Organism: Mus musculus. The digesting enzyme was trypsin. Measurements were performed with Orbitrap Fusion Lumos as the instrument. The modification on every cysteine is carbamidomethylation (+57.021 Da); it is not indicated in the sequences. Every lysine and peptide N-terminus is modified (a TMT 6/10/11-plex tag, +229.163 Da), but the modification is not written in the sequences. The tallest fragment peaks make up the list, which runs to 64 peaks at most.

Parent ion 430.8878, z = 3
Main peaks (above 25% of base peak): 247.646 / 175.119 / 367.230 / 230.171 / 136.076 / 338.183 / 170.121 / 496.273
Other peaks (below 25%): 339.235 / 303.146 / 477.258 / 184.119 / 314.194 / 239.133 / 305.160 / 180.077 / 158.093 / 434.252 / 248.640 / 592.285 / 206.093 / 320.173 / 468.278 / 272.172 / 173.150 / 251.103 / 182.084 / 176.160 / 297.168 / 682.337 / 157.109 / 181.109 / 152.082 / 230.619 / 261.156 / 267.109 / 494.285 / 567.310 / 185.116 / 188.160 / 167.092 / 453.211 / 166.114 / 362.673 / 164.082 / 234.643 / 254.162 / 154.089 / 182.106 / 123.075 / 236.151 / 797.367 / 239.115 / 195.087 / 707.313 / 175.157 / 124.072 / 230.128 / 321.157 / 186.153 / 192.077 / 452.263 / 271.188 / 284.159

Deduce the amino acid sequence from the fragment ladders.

A precursor at m/z 430.8878 with charge 3+ means a neutral mass of 1289.642 Da.

Reading from the N-terminal end, the b series starts at a proton (1.007):
b1 367.230: +366.223 = H with the terminal +229.16
b2 496.273: +129.043 = E
b3 567.310: +71.037 = A
b4 682.337: +115.027 = a gap consistent with D
b5 797.367: +115.030 = D
Delta (MH+ - H2O - last b): 475.27 = a gap, not read here

Putting the steps together: HEA[115.027]D[475.27]. This is not a full sequence.

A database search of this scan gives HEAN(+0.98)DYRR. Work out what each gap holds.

115.027: N(+0.98), 115.027 by calculation
475.27: YRR, 475.266 by calculation
Calculated mass 1289.632 Da; observed 1289.642 Da.

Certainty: high, 98%
Peak annotations: 175.119 [y1], 166.114 [y2(2+)], 494.285 [y3], 247.646 [y3(2+)], 305.160 [y4(2+)], 362.673 [y5(2+)], 367.230 [b1], 184.119 [b1(2+)], 496.273 [b2], 248.640 [b2(2+)], 567.310 [b3], 284.159 [b3(2+)], 682.337 [b4], 797.367 [b5], 157.109 [y1-H2O], 158.093 [y1-NH3], 314.194 [y2-NH3], 477.258 [y3-NH3], 239.133 [y3-NH3(2+)], 592.285 [y4-NH3], 707.313 [y5-NH3], 339.235 [a1], 468.278 [a2], 320.173 [internal YR], 136.076 [immonium Y], 230.171 [whole tag]